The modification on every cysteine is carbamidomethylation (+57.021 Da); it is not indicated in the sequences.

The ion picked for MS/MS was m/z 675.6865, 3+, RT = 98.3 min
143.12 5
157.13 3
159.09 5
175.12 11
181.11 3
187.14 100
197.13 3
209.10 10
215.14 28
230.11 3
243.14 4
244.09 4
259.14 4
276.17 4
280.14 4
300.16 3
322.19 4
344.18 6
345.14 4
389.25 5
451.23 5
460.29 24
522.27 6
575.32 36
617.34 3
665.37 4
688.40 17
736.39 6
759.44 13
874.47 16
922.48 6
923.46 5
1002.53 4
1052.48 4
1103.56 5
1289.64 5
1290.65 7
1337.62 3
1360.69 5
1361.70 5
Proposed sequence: TLELAHAWTQDAIDALTR (confident, 99%)
Formula: C89H141N25O29; Calculated monoisotopic mass: 2024.0327 Da; Precursor error: +2.5 ppm; Share of listed intensity explained: 91%; Backbone bonds with an ion: 14 of 17; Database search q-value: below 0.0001; Observed mass: 2024.038 Da
Explained peaks:
143.12 5 unknown
157.13 3 unknown
159.09 5 immonium W
175.12 11 y1
181.11 3 internal AH-CO
187.14 100 a2
197.13 3 b2-H2O
209.10 10 internal AH
215.14 28 b2
230.11 3 internal TQ
243.14 4 internal LE
244.09 4 internal QD
259.14 4 y2-NH3
276.17 4 y2
280.14 4 internal AHA
300.16 3 internal DAI
322.19 4 internal LAH
344.18 6 b3
345.14 4 internal TQD
389.25 5 y3
451.23 5 internal ELAH
460.29 24 y4
522.27 6 unknown
575.32 36 y5
617.34 3 unknown
665.37 4 b6
688.40 17 y6
736.39 6 unknown
759.44 13 y7
874.47 16 y8
922.48 6 b8
923.46 5 unknown
1002.53 4 y9
1052.48 4 unknown
1103.56 5 y10
1289.64 5 y11
1290.65 7 y11 13C
1337.62 3 unknown
1360.69 5 y12
1361.70 5 y12 13C

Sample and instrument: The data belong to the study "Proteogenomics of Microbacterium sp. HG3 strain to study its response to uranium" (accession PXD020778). Species sampled: Microbacterium sp. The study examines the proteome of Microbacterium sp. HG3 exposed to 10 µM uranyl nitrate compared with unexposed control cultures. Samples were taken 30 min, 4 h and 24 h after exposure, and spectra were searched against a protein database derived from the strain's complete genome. Conditions of this sample: strain: HG3. Protein digestion was performed with trypsin. MS used: Q Exactive HF.